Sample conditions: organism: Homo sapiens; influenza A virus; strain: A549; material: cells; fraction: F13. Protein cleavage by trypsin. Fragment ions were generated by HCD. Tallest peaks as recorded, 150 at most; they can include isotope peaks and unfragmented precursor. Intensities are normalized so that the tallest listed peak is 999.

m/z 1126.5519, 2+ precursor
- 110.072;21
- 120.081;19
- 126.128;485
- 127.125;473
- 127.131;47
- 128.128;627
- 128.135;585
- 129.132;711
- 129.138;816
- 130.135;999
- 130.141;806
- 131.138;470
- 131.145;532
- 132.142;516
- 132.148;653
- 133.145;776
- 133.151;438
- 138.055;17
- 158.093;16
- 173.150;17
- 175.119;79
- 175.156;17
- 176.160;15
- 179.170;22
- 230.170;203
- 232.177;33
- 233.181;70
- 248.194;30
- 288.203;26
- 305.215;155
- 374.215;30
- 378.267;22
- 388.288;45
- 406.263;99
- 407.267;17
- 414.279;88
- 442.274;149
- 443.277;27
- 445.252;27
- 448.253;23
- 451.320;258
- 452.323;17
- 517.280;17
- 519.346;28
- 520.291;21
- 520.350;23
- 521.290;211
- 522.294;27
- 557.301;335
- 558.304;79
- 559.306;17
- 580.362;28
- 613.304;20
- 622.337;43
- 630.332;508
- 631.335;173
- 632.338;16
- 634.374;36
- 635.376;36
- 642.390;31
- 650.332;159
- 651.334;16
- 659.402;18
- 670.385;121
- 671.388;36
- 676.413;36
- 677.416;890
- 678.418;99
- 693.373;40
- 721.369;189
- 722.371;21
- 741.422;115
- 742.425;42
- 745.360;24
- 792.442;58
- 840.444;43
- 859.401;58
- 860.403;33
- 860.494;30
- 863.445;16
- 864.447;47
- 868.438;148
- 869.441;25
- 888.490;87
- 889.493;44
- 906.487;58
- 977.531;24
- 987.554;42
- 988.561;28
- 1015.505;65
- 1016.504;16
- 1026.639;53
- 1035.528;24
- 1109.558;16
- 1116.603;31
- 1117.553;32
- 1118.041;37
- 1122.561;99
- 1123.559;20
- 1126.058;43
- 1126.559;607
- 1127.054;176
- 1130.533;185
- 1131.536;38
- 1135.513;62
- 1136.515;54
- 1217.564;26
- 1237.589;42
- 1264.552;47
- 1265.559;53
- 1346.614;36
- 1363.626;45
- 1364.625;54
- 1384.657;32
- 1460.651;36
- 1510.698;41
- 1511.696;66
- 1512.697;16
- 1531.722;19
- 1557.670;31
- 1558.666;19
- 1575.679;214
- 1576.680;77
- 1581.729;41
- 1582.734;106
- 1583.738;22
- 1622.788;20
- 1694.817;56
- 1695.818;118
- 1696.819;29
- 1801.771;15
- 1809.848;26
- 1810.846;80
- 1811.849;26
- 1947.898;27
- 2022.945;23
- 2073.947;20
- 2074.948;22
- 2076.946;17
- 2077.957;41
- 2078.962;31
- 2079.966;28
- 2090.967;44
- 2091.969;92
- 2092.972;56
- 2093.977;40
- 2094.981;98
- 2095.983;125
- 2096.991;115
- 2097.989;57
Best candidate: [+304.2071]-TDEAFFDSENDPEK[+304.2071] (prob. 0.99)
Mods: a TMTpro tag on the N-terminus and a TMTpro tag on K14
Formula: C86[13C]14H148N18[15N]4O36
Share of listed intensity explained: 68%
Bond coverage: 13 of 13
Order not shown by the fragments: none
Explained peaks:
120.08: imm F
126.13: reporter ion
127.13: reporter ion
127.13: reporter ion
128.13: reporter ion
128.14: reporter ion
129.13: reporter ion
129.14: reporter ion
130.14: reporter ion
130.14: reporter ion
131.14: reporter ion
131.15: reporter ion
132.14: reporter ion
132.15: reporter ion
133.15: reporter ion
133.15: reporter ion
305.22: tag ion
378.27: a1
406.26: b1
407.27: b1 isotope
451.32: y1
452.32: y1 isotope
521.29: b2
522.29: b2 isotope
580.36: y2
622.34: a3
650.33: b3
651.33: b3 isotope
659.40: y3-H2O
677.42: y3
678.42: y3 isotope
693.37: a4
721.37: b4
722.37: b4 isotope
792.44: y4
840.44: a5
868.44: b5
869.44: b5 isotope
906.49: y5
1015.51: b6
1016.50: b6 isotope
1035.53: y6
1118.04: parent-NH3 2+
1122.56: y7
1123.56: y7 isotope
1130.53: b7
1131.54: b7 isotope
1217.56: b8
1237.59: y8
1346.61: b9
1384.66: y9
1460.65: b10
1531.72: y10
1557.67: b11-H2O
1558.67: b11-H2O isotope
1575.68: b11
1576.68: b11 isotope
1801.77: b13